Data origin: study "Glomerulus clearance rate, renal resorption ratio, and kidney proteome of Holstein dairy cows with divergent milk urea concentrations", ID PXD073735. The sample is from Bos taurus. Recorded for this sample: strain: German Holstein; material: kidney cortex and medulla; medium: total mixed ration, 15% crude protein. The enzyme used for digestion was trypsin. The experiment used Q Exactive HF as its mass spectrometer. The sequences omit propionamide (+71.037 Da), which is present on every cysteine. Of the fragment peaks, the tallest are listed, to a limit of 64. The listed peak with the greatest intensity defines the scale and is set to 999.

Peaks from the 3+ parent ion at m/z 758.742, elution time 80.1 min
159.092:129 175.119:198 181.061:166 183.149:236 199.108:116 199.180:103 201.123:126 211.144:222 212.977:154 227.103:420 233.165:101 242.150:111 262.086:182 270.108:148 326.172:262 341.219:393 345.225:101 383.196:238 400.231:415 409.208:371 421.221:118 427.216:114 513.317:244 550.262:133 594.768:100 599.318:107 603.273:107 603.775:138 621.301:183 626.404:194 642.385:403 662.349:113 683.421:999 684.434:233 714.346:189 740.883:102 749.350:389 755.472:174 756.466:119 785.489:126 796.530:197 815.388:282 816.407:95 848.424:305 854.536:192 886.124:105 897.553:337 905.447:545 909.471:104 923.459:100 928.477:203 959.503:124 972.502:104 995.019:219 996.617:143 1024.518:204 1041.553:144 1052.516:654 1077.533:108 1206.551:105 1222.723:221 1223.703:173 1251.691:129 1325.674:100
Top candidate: (fo)-IAHAEAQVGFPEVTLGILPGAR (0.70)
Precursor neutral mass: 2273.204 Da
Peak labels: 175.12 -> y1 | 183.15 -> LP-CO internal | 199.11 -> PE-CO internal | 201.12 -> VT internal | 211.14 -> LP internal | 227.10 -> PE internal | 326.17 -> PEV internal | 400.23 -> y4 | 421.22 -> b4 | 427.22 -> PEVT internal | 513.32 -> y5 | 550.26 -> b5 | 621.30 -> b6 | 626.40 -> y6 | 683.42 -> y7 | 749.35 -> b7 | 816.41 -> b16-NH3²⁺ | 848.42 -> b8 | 897.55 -> y9 | 905.45 -> b9 | 996.62 -> y10 | 1024.52 -> a10 | 1041.55 -> b21-H2O²⁺ | 1052.52 -> b10 | 1222.72 -> y12